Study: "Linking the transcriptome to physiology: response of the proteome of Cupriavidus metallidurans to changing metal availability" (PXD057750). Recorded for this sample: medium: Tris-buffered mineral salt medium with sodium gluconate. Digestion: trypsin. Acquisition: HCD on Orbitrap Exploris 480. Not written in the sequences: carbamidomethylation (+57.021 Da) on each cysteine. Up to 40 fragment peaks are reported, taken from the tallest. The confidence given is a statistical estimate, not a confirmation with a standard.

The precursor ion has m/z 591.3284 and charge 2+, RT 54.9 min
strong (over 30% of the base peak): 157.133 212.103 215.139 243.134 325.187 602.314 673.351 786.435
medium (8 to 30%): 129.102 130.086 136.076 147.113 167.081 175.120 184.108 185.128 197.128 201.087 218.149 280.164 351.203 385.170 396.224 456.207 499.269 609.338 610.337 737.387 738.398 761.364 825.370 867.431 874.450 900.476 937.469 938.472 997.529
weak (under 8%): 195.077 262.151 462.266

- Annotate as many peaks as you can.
  147.11 = y_1 +K | 218.15 = y_2 +A | 602.31 = y_6 | 673.35 = y_7 +A | 786.44 = y_8 +L | 900.48 = y_9 +N | 997.53 = y_10 +P | 499.27 = y_10 2+ | 185.13 = b_2 +AL | 396.22 = b_4 +PN | 129.10 = y_1-H2O | 130.09 = y_1-NH3 | 157.13 = a_2 | 325.19 = int(LPN) | 385.17 = int(PSAE) | 456.21 = int(PSAEA)

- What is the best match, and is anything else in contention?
    ALPNLAPSAEAK, almost certain

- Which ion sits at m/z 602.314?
  The ion y_6 accounts for m/z 602.314: the last 6 residues (PSAEAK), charge 1+.

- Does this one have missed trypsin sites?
  None were missed.